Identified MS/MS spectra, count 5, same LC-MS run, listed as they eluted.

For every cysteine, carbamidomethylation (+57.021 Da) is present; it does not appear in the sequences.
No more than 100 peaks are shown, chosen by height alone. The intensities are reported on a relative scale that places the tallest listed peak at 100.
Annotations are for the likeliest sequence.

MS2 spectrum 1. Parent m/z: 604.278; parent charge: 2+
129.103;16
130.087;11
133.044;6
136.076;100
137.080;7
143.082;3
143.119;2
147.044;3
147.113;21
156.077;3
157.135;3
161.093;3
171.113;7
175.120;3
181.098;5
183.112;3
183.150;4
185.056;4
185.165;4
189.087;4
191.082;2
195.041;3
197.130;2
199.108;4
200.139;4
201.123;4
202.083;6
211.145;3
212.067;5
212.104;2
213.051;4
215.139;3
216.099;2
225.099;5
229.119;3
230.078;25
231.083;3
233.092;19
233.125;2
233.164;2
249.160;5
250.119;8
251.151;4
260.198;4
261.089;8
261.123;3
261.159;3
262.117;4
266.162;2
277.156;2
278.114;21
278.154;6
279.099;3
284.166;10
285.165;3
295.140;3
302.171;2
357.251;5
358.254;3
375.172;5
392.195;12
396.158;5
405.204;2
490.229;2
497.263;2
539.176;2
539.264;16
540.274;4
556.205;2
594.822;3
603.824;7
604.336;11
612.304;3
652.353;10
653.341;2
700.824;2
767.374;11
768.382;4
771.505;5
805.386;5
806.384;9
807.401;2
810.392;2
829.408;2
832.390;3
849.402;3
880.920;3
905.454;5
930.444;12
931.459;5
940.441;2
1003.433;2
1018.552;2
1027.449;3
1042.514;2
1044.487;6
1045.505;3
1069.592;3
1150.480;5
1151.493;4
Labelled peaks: 147.113 = y1 +K | 278.154 = y2 +M | 392.195 = y3 +N | 539.264 = y4 +F | 652.353 = y5 +I | 767.374 = y6 +D | 930.444 = y7 +Y | 1044.487 = y8 +N | 278.114 = b2 +YN | 556.205 = b4 +YD | 129.103 = y1-H2O | 130.087 = y1-NH3 | 261.123 = y2-NH3 | 375.172 = y3-NH3 | 1027.449 = y8-NH3 | 261.089 = b2-NH3 | 539.176 = b4-NH3 | 250.119 = a2 | 201.123 = int(DI-CO) | 229.119 = int(DI) | 233.164 = int(IF-CO) | 261.159 = int(IF) | 262.117 = int(FN) | 279.099 = int(YD) | 490.229 = int(DIFN) | 136.076 = imm Y | 137.080 = imm Y M+1 | 768.382 = y6 M+1
Assignment: YNYDIFNMK
Probability: 99%
Could also be: n/a
Monoisotopic mass: 1206.5379 Da

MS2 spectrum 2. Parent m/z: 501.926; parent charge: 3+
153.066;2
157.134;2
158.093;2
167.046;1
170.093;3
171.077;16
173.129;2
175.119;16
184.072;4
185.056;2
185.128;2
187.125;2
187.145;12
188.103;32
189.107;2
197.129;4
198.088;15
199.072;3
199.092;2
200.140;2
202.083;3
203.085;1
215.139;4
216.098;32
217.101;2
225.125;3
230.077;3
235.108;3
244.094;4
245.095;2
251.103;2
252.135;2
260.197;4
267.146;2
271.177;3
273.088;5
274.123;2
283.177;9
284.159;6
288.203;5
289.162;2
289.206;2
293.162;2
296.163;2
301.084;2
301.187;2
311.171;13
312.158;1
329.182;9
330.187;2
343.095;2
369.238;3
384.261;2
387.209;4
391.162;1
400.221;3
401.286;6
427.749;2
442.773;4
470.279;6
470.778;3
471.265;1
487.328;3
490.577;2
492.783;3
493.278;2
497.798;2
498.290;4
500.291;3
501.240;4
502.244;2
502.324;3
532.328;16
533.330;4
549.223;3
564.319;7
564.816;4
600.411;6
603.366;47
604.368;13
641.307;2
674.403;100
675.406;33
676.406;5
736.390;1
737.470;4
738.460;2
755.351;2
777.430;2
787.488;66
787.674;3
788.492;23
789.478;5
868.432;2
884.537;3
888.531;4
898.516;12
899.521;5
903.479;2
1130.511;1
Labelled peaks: 260.197 = y2 +IK | 187.145 = y3^2 +L | 487.328 = y4 +N | 600.411 = y5 +I | 737.470 = y6 +H | 369.238 = y6^2 | 884.537 = y7 +F | 442.773 = y7^2 | 564.319 = y9^2 +DQ | 230.077 = b2 +ND | 498.290 = y8-NH3^2 | 202.083 = a2 | 564.816 = y9^2 M+1
Assignment: NDFDQFHINLIK
Probability: 90%
Could also be: n/a
Monoisotopic mass: 1502.7518 Da
Probable second peptide in the scan: NTLAAMLIR, 2+, precursor 501.79. Ions: 175.119 = y1 | 216.098 = b2 | 288.203 = y2 | 329.182 = b3 | 400.221 = b4 | 401.286 = y3 | 532.328 = y4 | 603.366 = y5 | 674.403 = y6 | 787.488 = y7 | 888.531 = y8

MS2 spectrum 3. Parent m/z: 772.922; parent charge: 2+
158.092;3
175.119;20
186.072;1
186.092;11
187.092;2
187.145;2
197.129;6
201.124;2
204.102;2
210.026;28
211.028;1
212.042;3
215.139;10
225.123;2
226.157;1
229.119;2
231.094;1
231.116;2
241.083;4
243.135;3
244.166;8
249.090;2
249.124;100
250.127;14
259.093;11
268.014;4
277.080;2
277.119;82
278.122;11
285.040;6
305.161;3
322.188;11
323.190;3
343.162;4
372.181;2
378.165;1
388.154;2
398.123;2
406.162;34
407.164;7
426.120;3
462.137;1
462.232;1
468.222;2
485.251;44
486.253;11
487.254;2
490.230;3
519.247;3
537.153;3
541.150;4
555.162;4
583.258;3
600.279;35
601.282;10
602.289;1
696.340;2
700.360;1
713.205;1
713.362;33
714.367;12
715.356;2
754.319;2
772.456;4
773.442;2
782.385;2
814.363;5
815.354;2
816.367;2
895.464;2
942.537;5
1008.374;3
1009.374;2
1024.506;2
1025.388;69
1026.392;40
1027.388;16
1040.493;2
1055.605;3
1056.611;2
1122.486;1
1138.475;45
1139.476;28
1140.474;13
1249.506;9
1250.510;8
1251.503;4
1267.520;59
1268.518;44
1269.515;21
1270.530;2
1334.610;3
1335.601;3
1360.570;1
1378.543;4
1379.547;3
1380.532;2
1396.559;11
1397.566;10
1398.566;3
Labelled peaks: 244.166 = y2 +PK | 1055.605 = y9 | 229.119 = b2 +LD | 343.162 = b3 +N | 490.230 = b4 +F | 226.157 = y2-H2O | 201.124 = a2 | 1056.611 = y9 M+1
Assignment: LDNFLTQNIEIPK
Probability: 90%
Could also be: n/a
Monoisotopic mass: 1543.8246 Da

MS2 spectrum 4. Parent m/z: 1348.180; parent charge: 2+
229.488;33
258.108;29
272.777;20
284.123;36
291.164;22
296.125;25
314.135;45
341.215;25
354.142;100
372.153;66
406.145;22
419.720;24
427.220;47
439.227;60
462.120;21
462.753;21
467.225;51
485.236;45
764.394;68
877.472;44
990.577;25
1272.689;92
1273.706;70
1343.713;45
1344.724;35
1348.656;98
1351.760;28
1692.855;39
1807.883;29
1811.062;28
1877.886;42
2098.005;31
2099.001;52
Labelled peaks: 764.394 = y6 | 877.472 = y7 +L | 990.577 = y8 +L | 1272.689 = y11 +PNA | 1343.713 = y12 +A | 1692.855 = y15 +SFD | 2098.005 = y19 | 258.108 = b2 +EQ | 372.153 = b3 +N | 485.236 = b4 +L | 354.142 = b3-H2O | 467.225 = b4-H2O | 284.123 = int(DAP) | 341.215 = int(NLL) | 1344.724 = y12 M+1 | 2099.001 = y19 M+1
Assignment: EQNLLGYANSFDAPNALLFENLNK
Probability: 90%
Could also be: n/a
Monoisotopic mass: 2694.3289 Da

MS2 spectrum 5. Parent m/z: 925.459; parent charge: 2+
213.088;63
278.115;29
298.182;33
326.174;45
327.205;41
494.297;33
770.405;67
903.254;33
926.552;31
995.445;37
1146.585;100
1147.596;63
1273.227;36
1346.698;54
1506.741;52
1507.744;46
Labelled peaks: 494.297 = y4 | 770.405 = y6 +FE | 1146.585 = y9 +YNV | 1346.698 = y11 +SI | 1506.741 = y12 +C | 213.088 = b2-H2O | 326.174 = b3-H2O | 278.115 = int(YN) | 1147.596 = y9 M+1 | 1507.744 = y12 M+1
Assignment: ETLCSIYNVFELFSK
Probability: 90%
Could also be: n/a
Monoisotopic mass: 1848.8968 Da

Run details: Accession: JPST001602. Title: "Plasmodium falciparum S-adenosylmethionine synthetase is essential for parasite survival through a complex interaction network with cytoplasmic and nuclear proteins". The study characterises S-adenosylmethionine synthetase (PfSAMS) of Plasmodium falciparum with a conditional knockdown and proximity-dependent biotin identification (BioID). Parasite lines expressing PfSAMS fused to GFP-BirA were biotin-labelled, and biotinylated proteins from schizonts or gametocytes were enriched on streptavidin and compared with controls to define the PfSAMS interaction network. Biotin labelling (50 µM); streptavidin bead enrichment; SP3 tryptic digestion; nanoLC on HSS-T3 C18 with a 40-min gradient; Orbitrap Exploris 480 positive-mode DDA Top10; label-free quantification in MaxQuant; three technical replicates. Experimental condition: organism: Plasmodium falciparum; strain: NF54; extract: streptavidin pull-down of biotinylated proteins; method: nanoLC-MS/MS Orbitrap Exploris 480 DDA positive mode. For digestion, trypsin was used. Tandem mass spectra were obtained by HCD.